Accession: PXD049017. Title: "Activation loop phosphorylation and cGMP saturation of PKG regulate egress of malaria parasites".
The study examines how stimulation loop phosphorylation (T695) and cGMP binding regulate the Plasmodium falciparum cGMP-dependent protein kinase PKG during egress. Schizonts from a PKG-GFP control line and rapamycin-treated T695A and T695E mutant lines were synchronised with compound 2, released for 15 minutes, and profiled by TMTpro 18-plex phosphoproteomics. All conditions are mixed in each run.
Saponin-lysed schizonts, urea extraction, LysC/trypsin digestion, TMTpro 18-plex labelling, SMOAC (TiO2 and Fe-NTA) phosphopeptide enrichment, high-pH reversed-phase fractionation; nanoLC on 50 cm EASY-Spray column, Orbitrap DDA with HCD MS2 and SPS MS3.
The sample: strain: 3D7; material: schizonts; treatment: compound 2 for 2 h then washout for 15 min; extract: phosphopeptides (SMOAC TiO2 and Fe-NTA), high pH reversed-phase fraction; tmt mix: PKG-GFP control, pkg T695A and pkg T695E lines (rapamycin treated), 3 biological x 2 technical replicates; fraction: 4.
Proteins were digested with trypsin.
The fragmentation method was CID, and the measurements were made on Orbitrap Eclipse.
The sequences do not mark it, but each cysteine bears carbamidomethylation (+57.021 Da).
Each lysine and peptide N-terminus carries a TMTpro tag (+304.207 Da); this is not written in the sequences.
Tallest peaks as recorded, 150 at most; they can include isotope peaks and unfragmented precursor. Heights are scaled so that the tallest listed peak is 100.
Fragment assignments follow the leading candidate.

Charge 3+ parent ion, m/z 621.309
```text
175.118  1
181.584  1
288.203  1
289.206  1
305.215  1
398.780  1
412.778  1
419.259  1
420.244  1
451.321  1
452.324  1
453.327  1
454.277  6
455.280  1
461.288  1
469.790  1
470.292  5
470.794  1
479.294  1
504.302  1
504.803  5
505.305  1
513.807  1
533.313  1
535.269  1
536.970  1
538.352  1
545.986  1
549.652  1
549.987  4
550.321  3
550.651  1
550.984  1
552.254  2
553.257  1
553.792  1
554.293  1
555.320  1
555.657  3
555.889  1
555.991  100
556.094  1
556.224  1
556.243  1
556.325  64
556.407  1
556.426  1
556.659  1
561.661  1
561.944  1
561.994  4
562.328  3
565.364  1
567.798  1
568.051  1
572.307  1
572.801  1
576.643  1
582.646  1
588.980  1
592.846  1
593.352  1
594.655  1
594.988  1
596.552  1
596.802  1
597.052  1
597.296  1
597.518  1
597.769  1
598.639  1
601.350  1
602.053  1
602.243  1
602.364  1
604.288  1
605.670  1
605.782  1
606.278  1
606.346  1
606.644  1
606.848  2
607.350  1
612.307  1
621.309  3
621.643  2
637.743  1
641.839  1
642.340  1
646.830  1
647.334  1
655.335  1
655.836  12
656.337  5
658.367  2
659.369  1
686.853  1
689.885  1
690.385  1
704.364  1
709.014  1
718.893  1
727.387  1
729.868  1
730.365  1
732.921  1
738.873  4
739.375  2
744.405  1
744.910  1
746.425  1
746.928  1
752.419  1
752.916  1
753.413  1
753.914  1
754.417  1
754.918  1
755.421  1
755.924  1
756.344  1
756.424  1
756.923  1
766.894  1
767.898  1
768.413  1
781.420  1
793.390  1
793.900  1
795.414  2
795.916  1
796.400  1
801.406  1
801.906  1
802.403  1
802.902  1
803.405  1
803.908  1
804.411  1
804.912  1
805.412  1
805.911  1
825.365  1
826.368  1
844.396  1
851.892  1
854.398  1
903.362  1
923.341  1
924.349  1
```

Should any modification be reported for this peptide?
Yes. Modification entry: phosphorylation on S4 and phosphorylation on S8.

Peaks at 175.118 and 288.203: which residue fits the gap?
That is a gap of 113.085, so it matches leucine or isoleucine (L/I) (residue mass 113.084).

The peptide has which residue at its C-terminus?
Arginine, symbol R.

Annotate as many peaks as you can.
175.118	y1 +R
288.203	y2 +I
552.254	y4 +PS(+79.97)
756.344	y6 +GF
923.341	y7 +S(+79.97)
412.778	b2^2 +SK
470.292	b3^2 +D
553.792	b4^2 +S(+79.97)
655.836	b6^2 +GF
704.364	b7^2 +P
844.396	b9^2 +S(+79.97)I
454.277	y4-98
601.350	y5-98
658.367	y6-98
825.365	y7-98
686.853	y9-98^2
461.288	b3-18^2
504.803	b4-98^2
533.313	b5-98^2
606.848	b6-98^2
646.830	b6-18^2
738.873	b8-98^2
795.414	b9-98^2
621.309	prec^3
305.215	cleaved tag
289.206	y2 13C
455.280	y4-98 13C
470.794	b3^2 13C
505.305	b4-98^2 13C
553.257	y4 13C
554.293	b4^2 13C
607.350	b6-98^2 13C
621.643	prec^3 13C
647.334	b6-18^2 13C
656.337	b6^2 13C
659.369	y6-98 13C
739.375	b8-98^2 13C
795.916	b9-98^2 13C
826.368	y7-98 13C
924.349	y7 13C

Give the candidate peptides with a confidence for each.
SKDS(+79.97)GFPS(+79.97)IR [98%]